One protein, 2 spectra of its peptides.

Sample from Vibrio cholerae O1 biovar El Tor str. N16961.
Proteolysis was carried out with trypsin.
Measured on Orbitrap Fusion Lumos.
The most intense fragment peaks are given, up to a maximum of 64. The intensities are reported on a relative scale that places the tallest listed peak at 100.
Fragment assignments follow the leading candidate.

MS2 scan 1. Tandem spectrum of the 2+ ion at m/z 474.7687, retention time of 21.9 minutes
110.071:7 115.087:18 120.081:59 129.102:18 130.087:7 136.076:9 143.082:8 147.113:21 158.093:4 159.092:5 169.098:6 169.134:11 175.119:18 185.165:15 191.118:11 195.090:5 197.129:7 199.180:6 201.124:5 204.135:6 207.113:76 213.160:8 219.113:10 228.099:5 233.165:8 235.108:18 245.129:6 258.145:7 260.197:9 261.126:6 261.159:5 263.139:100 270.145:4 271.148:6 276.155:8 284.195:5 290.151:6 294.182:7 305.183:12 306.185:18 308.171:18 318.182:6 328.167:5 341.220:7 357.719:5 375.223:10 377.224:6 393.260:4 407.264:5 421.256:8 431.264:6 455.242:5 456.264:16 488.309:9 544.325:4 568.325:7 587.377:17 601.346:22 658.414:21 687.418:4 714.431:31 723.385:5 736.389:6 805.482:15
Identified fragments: [(110.071, "imm. H"), (120.081, "imm. F"), (129.102, "y1-H2O"), (130.087, "y1-NH3"), (147.113, "y1"), (207.113, "a2"), (235.108, "b2"), (294.182, "y2"), (308.171, "int(LGH)"), (318.182, "int(FLG)"), (357.719, "y6^2"), (407.264, "y3"), (421.256, "int(LGHL)"), (455.242, "int(FLGH)"), (544.325, "y4"), (601.346, "y5"), (714.431, "y6")]
Top hit: SFLGHLFK, 99%
Probably co-isolated: AAFAVLVEK (2+), giving b2 143.082, y2 276.155, b3 290.151, y3 375.223, y4 488.309, y5 587.377, y6 658.414, y7 805.482

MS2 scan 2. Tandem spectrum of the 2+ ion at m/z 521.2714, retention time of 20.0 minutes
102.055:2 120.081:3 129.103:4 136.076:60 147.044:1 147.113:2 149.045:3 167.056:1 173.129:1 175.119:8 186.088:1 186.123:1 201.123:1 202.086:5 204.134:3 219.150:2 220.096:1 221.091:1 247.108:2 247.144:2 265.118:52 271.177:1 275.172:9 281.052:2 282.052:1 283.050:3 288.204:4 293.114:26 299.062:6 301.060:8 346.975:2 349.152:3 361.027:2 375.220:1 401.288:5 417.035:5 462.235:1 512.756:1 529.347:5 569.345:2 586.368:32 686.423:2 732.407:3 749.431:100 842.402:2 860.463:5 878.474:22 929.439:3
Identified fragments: [(102.055, "imm. E"), (136.076, "imm. Y"), (175.119, "y1"), (186.088, "int(GQ)"), (221.091, "int(YG)"), (265.118, "a2"), (271.177, "y2-NH3"), (288.204, "y2"), (293.114, "b2"), (349.152, "int(YGQ)"), (375.220, "y6^2"), (401.288, "y3"), (462.235, "int(YGQL)"), (512.756, "prec-NH3^2"), (529.347, "y4"), (569.345, "y5-NH3"), (586.368, "y5"), (732.407, "y6-NH3"), (749.431, "y6"), (860.463, "y7-H2O"), (878.474, "y7")]
Top hit: YEYGQLLR, 99%

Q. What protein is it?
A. Na(+)-translocating NADH-quinone reductase subunit A (nqrA, Q9KPS1).

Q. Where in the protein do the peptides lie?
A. SFLGHLFK (350-357), YEYGQLLR (429-436).

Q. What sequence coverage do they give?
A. 16 of 446 residues; coverage 4%.